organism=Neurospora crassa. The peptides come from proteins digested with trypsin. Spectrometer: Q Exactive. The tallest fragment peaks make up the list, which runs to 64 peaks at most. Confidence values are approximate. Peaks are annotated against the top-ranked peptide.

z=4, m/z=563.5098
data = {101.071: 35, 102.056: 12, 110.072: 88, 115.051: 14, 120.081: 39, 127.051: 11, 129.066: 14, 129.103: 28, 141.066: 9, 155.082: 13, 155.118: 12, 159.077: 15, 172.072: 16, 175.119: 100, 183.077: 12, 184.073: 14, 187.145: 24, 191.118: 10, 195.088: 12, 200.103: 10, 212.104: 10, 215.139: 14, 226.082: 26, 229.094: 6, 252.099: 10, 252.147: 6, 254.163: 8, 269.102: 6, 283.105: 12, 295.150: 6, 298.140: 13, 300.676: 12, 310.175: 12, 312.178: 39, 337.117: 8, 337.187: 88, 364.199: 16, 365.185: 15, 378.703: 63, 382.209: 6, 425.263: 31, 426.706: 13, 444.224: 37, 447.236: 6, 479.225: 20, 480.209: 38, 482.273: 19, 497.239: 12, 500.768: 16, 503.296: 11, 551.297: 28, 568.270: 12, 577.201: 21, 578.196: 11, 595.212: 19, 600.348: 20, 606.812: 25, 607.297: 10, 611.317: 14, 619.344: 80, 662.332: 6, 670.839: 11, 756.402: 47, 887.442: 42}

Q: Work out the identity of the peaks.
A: a1 = 101.071 | immonium H = 110.072 | internal GG = 115.051 | internal AG = 129.066 | internal GN = 172.072 | y1 = 175.119 | b2-NH3 = 183.077 | internal TI-CO = 187.145 | internal HG = 195.088 | b2 = 200.103 | internal TI = 215.139 | internal GGN = 229.094 | y2-NH3 = 295.150 | y5^2 = 310.175 | y2 = 312.178 | y6^2 = 378.703 | b4-H3PO4 = 382.209 | y3 = 425.263 | y7^2 = 444.224 | b5-H3PO4 = 497.239 | y8^2 = 500.768 | b6-H3PO4 = 568.270 | b5-H2O = 577.201 | b5 = 595.212 | y10-NH3^2 = 606.812 | y5 = 619.344 | y11-NH3^2 = 670.839 | y6 = 756.402 | y7 = 887.442

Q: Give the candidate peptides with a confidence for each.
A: QAS(+79.97)LDAGGNQQTIMHGHIHR
Assignment confidence: 0.99
Other contenders: nothing close

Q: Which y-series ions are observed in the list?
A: y1, y2, y3, y5, y6, y7 and y8.

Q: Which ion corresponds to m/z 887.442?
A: Ion y7 is the peak at m/z 887.442: the last 7 residues (MHGHIHR), charge 1+.

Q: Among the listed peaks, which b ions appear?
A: b2 and b5.